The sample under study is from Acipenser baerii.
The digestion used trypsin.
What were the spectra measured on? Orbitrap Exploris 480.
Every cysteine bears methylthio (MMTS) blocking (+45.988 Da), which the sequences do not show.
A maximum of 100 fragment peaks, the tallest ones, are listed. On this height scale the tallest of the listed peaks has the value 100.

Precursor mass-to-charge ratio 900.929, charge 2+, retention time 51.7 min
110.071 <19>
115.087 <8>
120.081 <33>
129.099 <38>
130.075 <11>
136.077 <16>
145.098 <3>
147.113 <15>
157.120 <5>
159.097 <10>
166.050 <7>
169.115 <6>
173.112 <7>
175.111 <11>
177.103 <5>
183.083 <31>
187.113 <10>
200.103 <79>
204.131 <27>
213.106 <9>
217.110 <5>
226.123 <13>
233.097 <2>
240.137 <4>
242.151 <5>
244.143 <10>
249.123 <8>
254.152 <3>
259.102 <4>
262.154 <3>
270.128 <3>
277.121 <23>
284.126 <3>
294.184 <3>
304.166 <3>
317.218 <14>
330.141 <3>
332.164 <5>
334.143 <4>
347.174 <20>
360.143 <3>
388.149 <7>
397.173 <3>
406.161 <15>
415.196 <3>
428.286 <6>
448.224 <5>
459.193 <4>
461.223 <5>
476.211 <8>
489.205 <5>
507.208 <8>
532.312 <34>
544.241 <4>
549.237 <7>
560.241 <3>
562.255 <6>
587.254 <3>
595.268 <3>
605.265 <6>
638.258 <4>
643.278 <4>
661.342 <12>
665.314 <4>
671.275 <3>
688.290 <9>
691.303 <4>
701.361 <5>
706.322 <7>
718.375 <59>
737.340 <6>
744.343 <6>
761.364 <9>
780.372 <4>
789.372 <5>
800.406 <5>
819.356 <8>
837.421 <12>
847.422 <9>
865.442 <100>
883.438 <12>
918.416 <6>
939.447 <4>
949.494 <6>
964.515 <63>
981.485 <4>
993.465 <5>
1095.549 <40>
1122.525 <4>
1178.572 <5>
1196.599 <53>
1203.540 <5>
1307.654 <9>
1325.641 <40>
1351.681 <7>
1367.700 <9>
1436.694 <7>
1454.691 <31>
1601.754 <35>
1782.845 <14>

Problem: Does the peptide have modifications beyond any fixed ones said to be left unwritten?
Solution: No, there is none to report.

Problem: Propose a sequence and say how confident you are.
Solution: AQFEETMVFGESQIGK [99%]

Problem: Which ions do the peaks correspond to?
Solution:
147.113 → y1
204.131 → y2
317.218 → y3
532.312 → y5
718.375 → y7
865.442 → y8
964.515 → y9
1095.549 → y10
1196.599 → y11
1325.641 → y12
1454.691 → y13
1601.754 → y14
200.103 → b2
347.174 → b3
476.211 → b4
847.422 → y8-H2O
330.141 → b3-NH3
459.193 → b4-NH3
688.290 → b6-H2O
233.097 → int TM
242.151 → int QI
249.123 → int FE-CO
277.121 → int FE
304.166 → int VFG
332.164 → int TMV
360.143 → int EET
388.149 → int FEE-H2O
406.161 → int FEE
507.208 → int FEET
120.081 → Imm-F

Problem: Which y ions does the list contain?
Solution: y1, y2, y3, y5, y7, y8, y9, y10, y11, y12, y13 and y14.

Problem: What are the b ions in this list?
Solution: b2, b3 and b4.

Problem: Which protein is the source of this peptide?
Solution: Arylsulfatase A (EOD39_1888, A0A444U6J9, Acipenser ruthenus), residues 411 to 426 (not unique: other genes encoding it, 1).